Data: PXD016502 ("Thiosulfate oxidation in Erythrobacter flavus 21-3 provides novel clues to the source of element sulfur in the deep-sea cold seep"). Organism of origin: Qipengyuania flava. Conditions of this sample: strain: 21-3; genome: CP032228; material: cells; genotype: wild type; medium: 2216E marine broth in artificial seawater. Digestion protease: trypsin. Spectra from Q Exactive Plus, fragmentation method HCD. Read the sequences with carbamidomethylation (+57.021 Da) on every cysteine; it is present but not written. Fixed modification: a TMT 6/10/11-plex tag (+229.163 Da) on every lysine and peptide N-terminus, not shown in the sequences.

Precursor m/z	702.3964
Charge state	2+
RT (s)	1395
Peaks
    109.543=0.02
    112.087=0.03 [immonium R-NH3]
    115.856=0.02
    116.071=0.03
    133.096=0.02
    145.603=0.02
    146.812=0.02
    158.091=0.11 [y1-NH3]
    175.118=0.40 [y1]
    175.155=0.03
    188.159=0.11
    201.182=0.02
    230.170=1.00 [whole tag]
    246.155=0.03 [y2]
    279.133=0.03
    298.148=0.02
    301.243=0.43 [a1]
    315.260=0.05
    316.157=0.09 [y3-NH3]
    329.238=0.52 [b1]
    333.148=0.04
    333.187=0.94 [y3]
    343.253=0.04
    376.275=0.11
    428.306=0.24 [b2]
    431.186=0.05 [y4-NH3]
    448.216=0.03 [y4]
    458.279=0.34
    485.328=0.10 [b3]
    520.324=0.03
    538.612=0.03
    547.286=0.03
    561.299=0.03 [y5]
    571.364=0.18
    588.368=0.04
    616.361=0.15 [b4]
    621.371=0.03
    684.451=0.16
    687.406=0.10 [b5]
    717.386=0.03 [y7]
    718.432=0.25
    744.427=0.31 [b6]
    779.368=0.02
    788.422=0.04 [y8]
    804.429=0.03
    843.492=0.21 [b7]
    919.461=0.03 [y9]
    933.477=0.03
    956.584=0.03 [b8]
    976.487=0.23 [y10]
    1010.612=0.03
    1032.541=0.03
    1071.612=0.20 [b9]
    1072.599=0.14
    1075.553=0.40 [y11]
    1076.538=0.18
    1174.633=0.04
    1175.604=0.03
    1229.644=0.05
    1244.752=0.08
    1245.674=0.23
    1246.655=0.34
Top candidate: VVGMAGVLDSAR (99%)
Monoisotopic mass: 1402.7805 Da
Intensity explained: 66%
Bonds covered: 11 of 11
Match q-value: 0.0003
From protein: Malate dehydrogenase (mdh, A0A222ETL9)
Organism: Qipengyuania flava
Measured neutral mass: 1402.778 Da
Residues whose order the peaks leave open: none